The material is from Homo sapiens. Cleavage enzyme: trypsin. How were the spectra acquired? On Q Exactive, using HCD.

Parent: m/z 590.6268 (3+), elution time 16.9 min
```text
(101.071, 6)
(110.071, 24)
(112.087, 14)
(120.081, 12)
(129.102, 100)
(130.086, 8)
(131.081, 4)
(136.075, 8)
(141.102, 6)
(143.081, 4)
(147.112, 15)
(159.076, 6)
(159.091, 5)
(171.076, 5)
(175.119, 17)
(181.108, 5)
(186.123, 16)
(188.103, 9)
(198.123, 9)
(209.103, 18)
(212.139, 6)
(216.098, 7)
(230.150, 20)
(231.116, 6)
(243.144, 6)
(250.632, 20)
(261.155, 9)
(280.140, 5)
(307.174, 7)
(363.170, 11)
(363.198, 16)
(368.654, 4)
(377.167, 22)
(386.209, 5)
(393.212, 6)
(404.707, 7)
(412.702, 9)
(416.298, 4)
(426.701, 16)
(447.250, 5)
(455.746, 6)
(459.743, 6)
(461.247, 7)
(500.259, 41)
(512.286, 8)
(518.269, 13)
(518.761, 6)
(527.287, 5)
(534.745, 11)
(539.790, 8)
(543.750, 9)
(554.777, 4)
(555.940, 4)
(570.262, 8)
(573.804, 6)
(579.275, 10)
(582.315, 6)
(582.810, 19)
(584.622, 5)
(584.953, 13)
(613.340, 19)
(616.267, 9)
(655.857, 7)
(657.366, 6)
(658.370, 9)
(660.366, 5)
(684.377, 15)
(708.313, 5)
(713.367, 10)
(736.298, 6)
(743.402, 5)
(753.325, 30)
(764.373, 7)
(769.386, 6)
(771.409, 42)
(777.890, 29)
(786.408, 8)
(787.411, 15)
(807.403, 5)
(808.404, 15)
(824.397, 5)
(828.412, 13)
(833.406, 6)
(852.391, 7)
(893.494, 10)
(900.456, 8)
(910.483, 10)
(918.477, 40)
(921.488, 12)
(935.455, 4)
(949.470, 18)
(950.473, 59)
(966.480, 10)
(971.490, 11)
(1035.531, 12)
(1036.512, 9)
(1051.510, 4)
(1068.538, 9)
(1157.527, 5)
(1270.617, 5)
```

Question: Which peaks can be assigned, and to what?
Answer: y(1) +R 175.119, y(3) +ST 363.198, y(4) +H 500.259, y(4)²⁺ 250.632, y(5) +I 613.340, y(5)²⁺ 307.174, y(6) +A 684.377, y(7) +S 771.409, y(7)²⁺ 386.209, y(8) +F 918.477, y(8)²⁺ 459.743, y(11)²⁺ +RHV 655.857, y(12)²⁺ +D 713.367, y(13)²⁺ +E 777.890, y(14)²⁺ +T 828.412, b(2) +NT 216.098, b(5) +EDR 616.267, b(6) +H 753.325, b(6)²⁺ 377.167, b(7) +V 852.391, b(7)²⁺ 426.701, b(9)²⁺ +FS 543.750, b(10) +A 1157.527, b(10)²⁺ 579.275, b(11) +I 1270.617, b(6)-NH3 736.298, b(6)-NH3²⁺ 368.654, b(9)-H2O²⁺ 534.745, b(10)-H2O²⁺ 570.262, a(2) 188.103, a(7) 824.397, precursor-H2O³⁺ 584.622, precursor-NH3³⁺ 584.953, internal SA-CO 131.081, internal SA 159.076, H immonium 110.071, R-NH3 immonium 112.087, F immonium 120.081

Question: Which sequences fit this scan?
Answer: NTEDRHVFSAIHSTR
Chance of being right: 0.99

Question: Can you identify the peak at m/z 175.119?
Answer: m/z 175.119 is identified as y(1), representing the last residue (R), charge 1+.

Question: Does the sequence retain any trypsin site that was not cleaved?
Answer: Uncut after R5; total 1.

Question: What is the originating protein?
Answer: Phosphorylase b kinase regulatory subunit alpha, liver isoform (PHKA2, P46019), residues 683 to 697.